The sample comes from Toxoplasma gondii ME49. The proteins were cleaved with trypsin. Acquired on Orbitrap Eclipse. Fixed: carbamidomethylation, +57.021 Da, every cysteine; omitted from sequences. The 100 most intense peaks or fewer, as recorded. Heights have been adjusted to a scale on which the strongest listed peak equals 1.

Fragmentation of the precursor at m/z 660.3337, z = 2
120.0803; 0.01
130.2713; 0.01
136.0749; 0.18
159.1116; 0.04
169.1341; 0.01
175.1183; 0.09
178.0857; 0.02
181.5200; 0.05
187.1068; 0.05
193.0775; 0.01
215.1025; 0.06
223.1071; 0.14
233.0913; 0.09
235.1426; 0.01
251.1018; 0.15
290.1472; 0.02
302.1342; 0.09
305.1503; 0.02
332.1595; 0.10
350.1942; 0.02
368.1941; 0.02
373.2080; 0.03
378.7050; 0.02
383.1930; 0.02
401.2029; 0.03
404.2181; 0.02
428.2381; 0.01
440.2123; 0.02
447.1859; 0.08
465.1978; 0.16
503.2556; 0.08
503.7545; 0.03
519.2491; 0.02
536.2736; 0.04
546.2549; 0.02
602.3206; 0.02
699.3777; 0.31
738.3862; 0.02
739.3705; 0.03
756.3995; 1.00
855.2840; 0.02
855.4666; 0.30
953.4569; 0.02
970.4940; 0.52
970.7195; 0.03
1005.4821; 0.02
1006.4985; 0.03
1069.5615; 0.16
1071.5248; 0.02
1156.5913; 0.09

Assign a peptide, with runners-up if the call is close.
YSVDVGPVNVDR
P(correct): 0.99

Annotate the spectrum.
136.0749 is imm Y, 159.1116 is internal-SV-CO, 175.1183 is y1, 187.1068 is internal-SV, 215.1025 is internal-VD, 223.1071 is a2, 233.0913 is b2-H2O, 251.1018 is b2, 290.1472 is y2, 302.1342 is internal-SVD, 332.1595 is b3-H2O, 350.1942 is y6^2+, 368.1941 is internal-GPVN, 378.7050 is y7^2+, 401.2029 is internal-SVDV, 428.2381 is y8^2+, 447.1859 is b4-H2O, 465.1978 is b4, 503.2556 is y4, 546.2549 is b5-H2O, 602.3206 is y5, 699.3777 is y6, 738.3862 is y7-H2O, 739.3705 is y7-NH3, 756.3995 is y7, 855.4666 is y8, 953.4569 is y9-NH3, 970.4940 is y9, 1069.5615 is y10, 1156.5913 is y11

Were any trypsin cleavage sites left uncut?
Count: 0.